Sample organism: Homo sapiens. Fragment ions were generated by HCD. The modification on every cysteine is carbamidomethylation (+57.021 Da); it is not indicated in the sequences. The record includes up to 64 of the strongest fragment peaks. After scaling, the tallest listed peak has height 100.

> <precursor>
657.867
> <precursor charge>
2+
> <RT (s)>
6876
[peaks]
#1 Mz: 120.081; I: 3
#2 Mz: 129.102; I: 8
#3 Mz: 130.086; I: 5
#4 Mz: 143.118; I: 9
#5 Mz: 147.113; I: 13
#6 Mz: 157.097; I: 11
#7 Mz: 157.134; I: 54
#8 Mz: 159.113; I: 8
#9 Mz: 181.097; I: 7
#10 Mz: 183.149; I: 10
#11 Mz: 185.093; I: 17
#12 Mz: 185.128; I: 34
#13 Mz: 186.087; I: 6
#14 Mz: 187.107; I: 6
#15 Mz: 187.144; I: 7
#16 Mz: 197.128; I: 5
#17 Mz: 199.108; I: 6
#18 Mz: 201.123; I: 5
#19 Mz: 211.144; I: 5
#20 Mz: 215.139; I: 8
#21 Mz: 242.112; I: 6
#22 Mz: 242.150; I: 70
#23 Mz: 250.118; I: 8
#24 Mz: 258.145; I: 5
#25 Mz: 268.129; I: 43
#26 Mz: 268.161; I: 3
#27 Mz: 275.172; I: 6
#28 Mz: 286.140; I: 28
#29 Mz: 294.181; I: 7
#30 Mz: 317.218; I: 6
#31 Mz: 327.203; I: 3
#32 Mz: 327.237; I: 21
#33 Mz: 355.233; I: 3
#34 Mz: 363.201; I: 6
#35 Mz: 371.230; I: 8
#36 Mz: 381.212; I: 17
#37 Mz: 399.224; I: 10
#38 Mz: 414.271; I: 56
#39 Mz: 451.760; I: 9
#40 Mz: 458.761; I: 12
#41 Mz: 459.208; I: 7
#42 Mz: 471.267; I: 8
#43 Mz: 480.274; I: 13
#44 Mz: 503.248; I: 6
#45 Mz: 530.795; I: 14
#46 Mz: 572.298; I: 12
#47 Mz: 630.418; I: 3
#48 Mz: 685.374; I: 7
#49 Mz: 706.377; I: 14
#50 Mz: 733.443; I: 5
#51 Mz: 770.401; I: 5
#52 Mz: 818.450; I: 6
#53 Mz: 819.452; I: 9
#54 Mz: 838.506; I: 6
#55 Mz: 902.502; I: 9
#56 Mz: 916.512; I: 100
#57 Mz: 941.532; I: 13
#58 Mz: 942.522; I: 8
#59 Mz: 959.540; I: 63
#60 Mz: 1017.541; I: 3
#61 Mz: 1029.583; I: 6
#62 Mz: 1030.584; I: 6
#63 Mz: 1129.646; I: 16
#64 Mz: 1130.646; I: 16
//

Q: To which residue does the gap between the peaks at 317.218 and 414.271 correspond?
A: The gap comes to 97.053. The residue that fits is proline (P), residue mass 97.053.

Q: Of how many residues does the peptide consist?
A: 12 residues in total.

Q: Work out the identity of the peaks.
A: 129.10 [y1-H2O]; 130.09 [y1-NH3]; 147.11 [y1]; 157.10 [a2]; 181.10 [internal PT-H2O]; 183.15 [internal LP-CO]; 185.09 [b2]; 187.14 [internal TL-CO]; 197.13 [internal TL-H2O]; 199.11 [internal PT]; 211.14 [internal LP]; 215.14 [internal TL]; 258.15 [a3]; 268.13 [b3-H2O]; 286.14 [b3]; 317.22 [y3]; 371.23 [a4]; 381.21 [b4-H2O]; 399.22 [b4]; 414.27 [y4]; 458.76 [y8(2+)]; 503.25 [internal PIYE]; 706.38 [y6]; 916.51 [y8]; 1130.65 [y10]

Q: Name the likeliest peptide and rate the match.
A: SPTLPIYEPGLK
Confidence in the match: 0.99